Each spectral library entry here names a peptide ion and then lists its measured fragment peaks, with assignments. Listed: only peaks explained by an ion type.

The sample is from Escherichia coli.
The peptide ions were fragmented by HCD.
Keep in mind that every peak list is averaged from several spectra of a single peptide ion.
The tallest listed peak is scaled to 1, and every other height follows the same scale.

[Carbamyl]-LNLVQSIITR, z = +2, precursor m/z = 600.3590
129.102 -- 0.34 [a1]
157.097 -- 0.37 [b1]
175.119 -- 0.12 [y1]
183.113 -- 0.02 [SI-H2O internal]
185.164 -- 0.03 [LV-CO internal]
200.139 -- 0.11 [NL-CO internal]
201.123 -- 0.01 [SI internal]
213.159 -- 0.02 [LV internal]
215.139 -- 0.01 [IT internal]
216.098 -- 0.02 [QS internal]
228.134 -- 0.38 [NL internal]
243.146 -- 0.01 [a2]
254.112 -- 0.04 [b2-NH3]
259.140 -- 0.03 [y2-NH3]
276.166 -- 0.11 [y2]
297.156 -- 0.01 [VQS-H2O internal]
311.171 -- 0.01 [QSI-H2O internal]
315.165 -- 0.01 [VQS internal]
327.202 -- 0.05 [NLV internal]
329.182 -- 0.02 [QSI internal]
341.218 -- 0.07 [LVQ internal]
350.209 -- 0.02 [y6-H2O²⁺]
356.228 -- 0.16 [a3]
367.195 -- 0.02 [b3-NH3]
372.223 -- 0.03 [y3-NH3]
384.223 -- 0.44 [b3]
389.250 -- 0.15 [y3]
466.266 -- 0.02 [b4-NH3]
483.292 -- 0.07 [b4]
502.334 -- 0.08 [y4]
589.366 -- 0.34 [y5]
680.373 -- 0.01 [b6-H2O]
699.412 -- 0.09 [y6-H2O]
700.400 -- 0.13 [y6-NH3]
717.424 -- 1.00 [y6]
798.485 -- 0.02 [y7-H2O]
799.476 -- 0.02 [y7-H2O 13C]
816.492 -- 0.78 [y7]
929.576 -- 0.20 [y8]
1026.591 -- 0.03 [y9-NH3]
1043.619 -- 0.20 [y9]
P(correct): 99%

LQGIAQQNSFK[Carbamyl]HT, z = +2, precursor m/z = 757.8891
101.071 -- 0.06 [imm(Q)]
110.072 -- 0.18 [imm(H)]
120.081 -- 0.03 [imm(F)]
143.118 -- 0.10 [GI-CO internal]
171.113 -- 0.10 [GI internal]
186.087 -- 0.12 [QG internal]
200.103 -- 0.11 [AQ internal]
214.155 -- 0.04 [a2]
225.123 -- 0.25 [b2-NH3]
239.114 -- 0.16 [y2-H2O]
242.150 -- 0.90 [b2]
243.109 -- 0.03 [QN internal]
257.124 -- 0.40 [y2]
271.177 -- 0.04 [a3]
281.162 -- 0.04 [b3-H2O]
282.145 -- 0.14 [b3-NH3]
299.171 -- 1.00 [b3]
313.187 -- 0.02 [IAQ internal]
328.162 -- 0.03 [AQQ internal]
384.261 -- 0.27 [a4]
395.228 -- 0.03 [b4-NH3]
410.208 -- 0.02 [y3-H2O]
411.202 -- 0.03 [y3-NH3]
412.255 -- 0.08 [b4]
428.224 -- 0.09 [y3]
455.298 -- 0.04 [a5]
483.294 -- 0.02 [b5]
558.271 -- 0.02 [y4-NH3]
575.294 -- 0.04 [y4]
576.307 -- 0.02 [y4 13C]
645.305 -- 0.03 [y5-NH3]
662.327 -- 0.07 [y5]
776.367 -- 0.11 [y6]
886.413 -- 0.03 [y7-H2O]
887.402 -- 0.11 [y7-NH3]
904.428 -- 0.07 [y7]
923.451 -- 0.04 [b9-NH3]
1015.462 -- 0.11 [y8-NH3]
1032.491 -- 0.05 [y8]
1086.497 -- 0.17 [y9-NH3]
1103.521 -- 0.22 [y9]
1256.604 -- 0.15 [y11-NH3]
1273.630 -- 0.13 [y11]
P(correct): 99%

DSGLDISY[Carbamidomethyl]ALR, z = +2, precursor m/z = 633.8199
88.040 -- 0.06 [a1]
136.076 -- 0.18 [imm(Y)]
143.118 -- 0.20 [GL-CO internal]
157.134 -- 0.06 [AL-CO internal]
158.092 -- 0.03 [y1-NH3]
171.112 -- 0.13 [GL internal]
173.128 -- 0.03 [IS-CO internal]
175.071 -- 0.16 [a2]
175.119 -- 0.26 [y1]
183.112 -- 0.02 [IS-H2O internal]
185.055 -- 0.20 [b2-H2O]
185.129 -- 0.05 [AL internal]
201.123 -- 0.20 [IS internal]
203.066 -- 0.14 [b2]
240.134 -- 0.03 [SGL-H2O internal]
242.077 -- 0.58 [b3-H2O]
258.144 -- 0.05 [SGL internal]
260.087 -- 0.42 [b3]
286.139 -- 0.17 [GLD internal]
288.202 -- 0.06 [y2]
342.202 -- 0.09 [LDI internal]
345.177 -- 0.13 [a4]
355.162 -- 0.06 [b4-H2O]
359.238 -- 0.07 [y3]
373.171 -- 0.15 [b4]
379.160 -- 0.03 [SY[Carbamidomethyl]A internal]
470.188 -- 0.10 [b5-H2O]
488.198 -- 0.15 [b5]
579.325 -- 0.19 [y4]
666.356 -- 0.86 [y5]
779.440 -- 0.48 [y6]
876.451 -- 0.04 [y7-H2O]
894.467 -- 1.00 [y7]
1007.549 -- 0.08 [y8]
1064.569 -- 0.14 [y9]
P(correct): 99%

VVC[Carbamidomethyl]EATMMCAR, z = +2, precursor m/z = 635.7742
102.055 -- 0.13 [imm(E)]
104.053 -- 0.07 [imm(M)]
133.043 -- 0.48 [imm(C(cam))]
158.092 -- 0.07 [y1-NH3]
171.149 -- 1.00 [a2]
175.119 -- 0.39 [y1]
199.144 -- 0.30 [b2]
246.155 -- 0.04 [y2]
349.164 -- 0.09 [y3]
359.174 -- 0.07 [b3]
361.118 -- 0.16 [C[Carbamidomethyl]EA internal]
480.207 -- 0.11 [y4]
527.700 -- 0.03 [y9-H2O²⁺]
611.246 -- 0.16 [y5]
712.294 -- 0.35 [y6]
783.331 -- 0.55 [y7]
912.374 -- 0.32 [y8]
1072.404 -- 0.60 [y9]
1171.481 -- 0.03 [y10]
P(correct): 99%